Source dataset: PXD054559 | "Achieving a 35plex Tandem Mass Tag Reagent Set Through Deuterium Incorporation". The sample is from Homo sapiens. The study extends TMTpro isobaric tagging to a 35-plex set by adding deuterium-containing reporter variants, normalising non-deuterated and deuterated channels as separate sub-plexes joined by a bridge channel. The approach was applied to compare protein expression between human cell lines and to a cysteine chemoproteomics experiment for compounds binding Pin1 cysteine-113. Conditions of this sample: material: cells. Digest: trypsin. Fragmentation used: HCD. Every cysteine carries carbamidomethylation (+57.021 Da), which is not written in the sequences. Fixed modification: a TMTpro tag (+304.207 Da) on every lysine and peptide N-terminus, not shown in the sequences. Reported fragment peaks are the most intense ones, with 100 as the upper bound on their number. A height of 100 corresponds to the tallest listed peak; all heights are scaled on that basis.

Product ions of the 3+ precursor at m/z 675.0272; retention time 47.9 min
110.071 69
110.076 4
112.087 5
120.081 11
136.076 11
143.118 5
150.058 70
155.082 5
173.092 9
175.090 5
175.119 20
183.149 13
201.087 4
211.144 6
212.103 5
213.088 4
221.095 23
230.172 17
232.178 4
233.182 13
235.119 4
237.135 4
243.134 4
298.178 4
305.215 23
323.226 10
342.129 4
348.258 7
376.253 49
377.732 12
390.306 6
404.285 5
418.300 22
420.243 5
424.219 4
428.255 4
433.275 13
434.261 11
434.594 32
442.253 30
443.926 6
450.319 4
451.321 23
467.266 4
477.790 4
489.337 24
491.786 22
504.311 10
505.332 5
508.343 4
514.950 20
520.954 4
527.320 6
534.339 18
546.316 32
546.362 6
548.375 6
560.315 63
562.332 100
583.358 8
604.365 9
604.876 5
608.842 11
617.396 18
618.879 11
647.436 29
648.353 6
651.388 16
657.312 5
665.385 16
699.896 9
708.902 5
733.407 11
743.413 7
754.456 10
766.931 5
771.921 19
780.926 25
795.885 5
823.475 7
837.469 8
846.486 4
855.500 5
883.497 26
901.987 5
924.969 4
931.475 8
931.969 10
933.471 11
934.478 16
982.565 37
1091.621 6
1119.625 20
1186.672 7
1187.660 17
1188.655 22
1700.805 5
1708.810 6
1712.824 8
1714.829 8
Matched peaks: 110.071 -> Imm-H; 150.058 -> y_1; 221.095 -> y_2; 298.178 -> internal PIS; 305.215 -> cleaved tag; 377.732 -> b_4^2; 433.275 -> b_1; 442.253 -> b_5^2; 491.786 -> b_6^2; 504.311 -> b_2; 560.315 -> b_7^2; 608.842 -> b_8^2; 617.396 -> b_3; 665.385 -> b_9^2; 699.896 -> b_10-H2O^2; 708.902 -> b_10^2; 743.413 -> b_11-H2O^2; 754.456 -> b_4; 771.921 -> b_12-H2O^2; 780.926 -> b_12^2; 837.469 -> b_13^2; 855.500 -> a_5; 883.497 -> b_5; 901.987 -> b_14^2; 982.565 -> b_6; 1119.625 -> b_7
Putative IDs:
1. QALHEVHPISSGLEAM (prob. 99%)
Modifications: only the fixed ones
Formula: C82[13C]7H144N22[15N]2O27S
Calculated monoisotopic mass: 2022.0529 Da
Explained intensity: 41%
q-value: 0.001
Termini: one end was not made by the enzyme